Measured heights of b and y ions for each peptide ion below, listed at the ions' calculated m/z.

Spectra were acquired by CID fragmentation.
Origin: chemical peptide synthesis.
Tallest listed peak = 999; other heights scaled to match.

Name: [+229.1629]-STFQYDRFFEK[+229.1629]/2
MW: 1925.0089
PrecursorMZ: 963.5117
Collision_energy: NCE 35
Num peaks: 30
317.202 40 b(1)
376.276 240 y(1)
418.250 60 b(2)
478.282 130 y(5)(2+)
505.318 70 y(2)
535.795 10 y(6)(2+)
564.288 30 b(7)(2+)
565.318 100 b(3)
617.327 20 y(7)(2+)
637.822 10 b(8)(2+)
652.387 110 y(3)
681.356 20 y(8)(2+)
693.377 200 b(4)
711.356 60 b(9)(2+)
754.890 60 y(9)(2+)
775.878 310 b(10)(2+)
799.455 220 y(4)
805.414 80 y(10)(2+)
856.440 100 b(5)
955.556 999 y(5)
971.467 799 b(6)
1070.583 70 y(6)
1127.568 100 b(7)
1233.646 90 y(7)
1274.637 20 b(8)
1361.705 60 y(8)
1421.705 70 b(9)
1508.774 70 y(9)
1550.748 320 b(10)
1609.821 70 y(10)

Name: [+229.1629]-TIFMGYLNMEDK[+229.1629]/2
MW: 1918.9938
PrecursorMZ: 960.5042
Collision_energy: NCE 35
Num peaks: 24
331.218 300 b(1)
376.276 929 y(1)
444.302 440 b(2)
489.760 10 y(6)(2+)
491.303 240 y(2)
591.370 719 b(3)
620.345 190 y(3)
722.411 559 b(4)
738.857 10 y(10)(2+)
751.386 270 y(4)
779.432 390 b(5)
865.429 529 y(5)
942.496 569 b(6)
978.513 380 y(6)
1055.580 390 b(7)
1141.576 290 y(7)
1169.623 260 b(8)
1198.598 999 y(8)
1300.663 140 b(9)
1329.638 519 y(9)
1429.706 220 b(10)
1476.706 579 y(10)
1544.733 779 b(11)
1589.791 200 y(11)

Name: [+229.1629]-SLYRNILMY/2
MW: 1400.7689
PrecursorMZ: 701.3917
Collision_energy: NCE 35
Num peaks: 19
313.122 20 y(2)
317.202 20 b(1)
375.229 40 b(4)(2+)
430.286 20 b(2)
432.250 60 b(5)(2+)
488.793 80 b(6)(2+)
539.290 50 y(4)
545.335 310 b(7)(2+)
593.350 40 b(3)
610.855 519 b(8)(2+)
653.333 300 y(5)
749.451 999 b(4)
809.434 10 y(6)
863.494 20 b(5)
972.497 30 y(7)
976.578 20 b(6)
1085.581 30 y(8)
1089.662 70 b(7)
1220.702 20 b(8)

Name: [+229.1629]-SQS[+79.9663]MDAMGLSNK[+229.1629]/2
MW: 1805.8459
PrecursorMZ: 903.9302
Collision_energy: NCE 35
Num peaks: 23
317.202 50 b(1)
376.276 140 y(1)
445.261 110 b(2)
475.271 40 y(7)(2+)
490.319 90 y(2)
532.784 20 y(8)(2+)
577.351 210 y(3)
681.803 20 y(10)(2+)
690.435 90 y(4)
743.300 50 b(4)
745.833 30 y(11)(2+)
747.456 380 y(5)
858.327 480 b(5)
878.497 220 y(6)
929.364 100 b(6)
949.534 999 y(7)
1060.404 140 b(7)
1064.561 180 y(8)
1117.426 30 b(8)
1195.601 330 y(9)
1230.510 90 b(9)
1362.600 40 y(10)
1431.585 50 b(11)

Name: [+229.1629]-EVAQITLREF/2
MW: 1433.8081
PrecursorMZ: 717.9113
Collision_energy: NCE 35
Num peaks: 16
359.213 500 b(1)
451.230 80 y(3)
458.281 320 b(2)
529.318 330 b(3)
564.314 100 y(4)
570.851 999 b(8)(2+)
635.372 659 b(9)(2+)
657.377 669 b(4)
665.362 230 y(5)
770.461 490 b(5)
778.446 170 y(6)
871.509 370 b(6)
906.504 230 y(7)
977.541 569 y(8)
984.593 150 b(7)
1076.610 579 y(9)

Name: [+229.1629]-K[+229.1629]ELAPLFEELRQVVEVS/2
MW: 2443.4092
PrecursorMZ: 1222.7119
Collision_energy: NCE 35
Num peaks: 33
587.428 120 b(1)
667.851 10 y(11)(2+)
693.924 50 b(8)(2+)
716.471 220 b(2)
758.445 100 b(9)(2+)
772.920 20 y(13)(2+)
808.438 10 y(14)(2+)
814.987 60 b(10)(2+)
816.457 30 y(7)
829.555 210 b(3)
864.980 40 y(15)(2+)
893.037 200 b(11)(2+)
900.592 250 b(4)
929.541 230 y(8)
957.067 150 b(12)(2+)
997.645 70 b(5)
1006.601 130 b(13)(2+)
1056.135 230 b(14)(2+)
1058.584 140 y(9)
1110.729 90 b(6)
1120.656 999 b(15)(2+)
1170.191 699 b(16)(2+)
1187.627 90 y(10)
1257.797 60 b(7)
1334.695 50 y(11)
1386.840 90 b(8)
1447.779 40 y(12)
1515.882 170 b(9)
1544.832 240 y(13)
1615.869 110 y(14)
1628.966 40 b(10)
1728.953 80 y(15)
1857.996 60 y(16)

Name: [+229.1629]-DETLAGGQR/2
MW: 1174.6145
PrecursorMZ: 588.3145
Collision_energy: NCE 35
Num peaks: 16
175.119 140 y(1)
303.178 30 y(2)
345.197 739 b(1)
360.199 110 y(3)
417.220 240 y(4)
474.240 579 b(2)
488.258 290 y(5)
575.287 390 b(3)
601.342 170 y(6)
688.371 789 b(4)
702.389 879 y(7)
759.409 999 b(5)
816.430 400 b(6)
831.432 919 y(8)
873.452 400 b(7)
1001.510 609 b(8)

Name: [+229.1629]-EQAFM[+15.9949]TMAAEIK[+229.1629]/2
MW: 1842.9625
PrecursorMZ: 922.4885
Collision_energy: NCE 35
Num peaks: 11
376.276 999 y(1)
487.271 500 b(2)
489.360 999 y(2)
558.308 500 b(3)
618.402 500 y(3)
689.440 999 y(4)
705.377 999 b(4)
760.477 999 y(5)
992.565 500 y(7)
1355.617 500 b(10)
1468.701 500 b(11)

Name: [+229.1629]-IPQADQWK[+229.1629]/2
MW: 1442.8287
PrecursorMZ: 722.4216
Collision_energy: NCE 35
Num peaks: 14
343.254 370 b(1)
376.276 80 y(1)
551.298 140 y(7)(2+)
562.355 80 y(2)
568.366 20 b(3)
639.403 20 b(4)
690.414 320 y(3)
754.430 250 b(5)
805.441 60 y(4)
876.478 100 y(5)
882.488 30 b(6)
1004.536 20 y(6)
1068.568 30 b(7)
1101.589 999 y(7)

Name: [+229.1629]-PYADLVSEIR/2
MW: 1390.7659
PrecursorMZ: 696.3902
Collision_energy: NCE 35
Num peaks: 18
288.203 450 y(2)
416.232 40 y(7)(2+)
417.246 20 y(3)
490.286 110 b(2)
504.278 200 y(4)
533.282 30 y(9)(2+)
561.323 110 b(3)
603.346 50 y(5)
676.350 999 b(4)
716.430 859 y(6)
789.434 260 b(5)
831.457 110 y(7)
888.503 360 b(6)
902.494 110 y(8)
975.535 110 b(7)
1065.557 60 y(9)
1104.578 509 b(8)
1217.661 150 b(9)